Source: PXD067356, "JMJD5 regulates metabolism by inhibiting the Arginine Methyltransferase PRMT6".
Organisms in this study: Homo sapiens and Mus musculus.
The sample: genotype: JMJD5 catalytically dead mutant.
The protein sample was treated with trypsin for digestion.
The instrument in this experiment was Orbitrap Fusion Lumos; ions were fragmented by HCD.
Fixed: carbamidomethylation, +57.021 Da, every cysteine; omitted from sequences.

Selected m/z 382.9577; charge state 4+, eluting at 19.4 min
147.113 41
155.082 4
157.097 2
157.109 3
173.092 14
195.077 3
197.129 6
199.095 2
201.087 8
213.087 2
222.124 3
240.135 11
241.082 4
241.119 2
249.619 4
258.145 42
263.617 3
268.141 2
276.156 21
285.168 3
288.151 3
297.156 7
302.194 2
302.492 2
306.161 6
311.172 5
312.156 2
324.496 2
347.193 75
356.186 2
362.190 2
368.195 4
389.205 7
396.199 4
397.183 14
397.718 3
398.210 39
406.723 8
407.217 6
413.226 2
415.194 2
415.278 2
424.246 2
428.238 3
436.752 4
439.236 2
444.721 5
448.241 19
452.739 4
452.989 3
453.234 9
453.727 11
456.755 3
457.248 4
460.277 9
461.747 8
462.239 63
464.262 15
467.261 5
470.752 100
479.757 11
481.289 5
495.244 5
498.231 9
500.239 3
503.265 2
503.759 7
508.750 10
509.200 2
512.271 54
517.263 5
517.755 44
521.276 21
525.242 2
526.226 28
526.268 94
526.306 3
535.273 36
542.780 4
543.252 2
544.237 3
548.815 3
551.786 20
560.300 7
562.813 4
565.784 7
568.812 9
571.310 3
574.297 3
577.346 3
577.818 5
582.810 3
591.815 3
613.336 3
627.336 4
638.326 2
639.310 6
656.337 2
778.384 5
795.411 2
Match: EEREIRQQLAEK
Certainty: 99%
Competing matches: -
Calculated mass: 1527.8005 Da
Mass error: +0.8 ppm
Intensity explained: 50%
Bond coverage: 10 of 11
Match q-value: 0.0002
Measured neutral mass: 1527.802 Da
Order not fixed by the main ion series: none
Assigned peaks:
  147.11 y1
  173.09 internal AE-CO
  199.10 b3-H2O²⁺
  201.09 internal AE
  241.08 b2-H2O
  258.15 y2-H2O
  263.62 b4-H2O²⁺
  276.16 y2
  285.17 internal RQ
  347.19 y3
  397.18 b3-H2O
  398.21 b6-H2O²⁺
  407.22 b6²⁺
  413.23 internal RQQ
  415.19 b3
  424.25 y10³⁺
  428.24 y7-NH3²⁺
  436.75 y7²⁺
  460.28 y4
  462.24 b7-H2O²⁺
  467.26 y11³⁺
  526.23 b4-H2O
  526.27 b8-H2O²⁺
  535.27 b8²⁺
  544.24 b4
  548.82 y9-H2O²⁺
  571.31 y5-NH3
  582.81 b9-H2O²⁺
  591.82 b9²⁺
  627.34 b10²⁺
  639.31 b5-H2O
  795.41 b6-H2O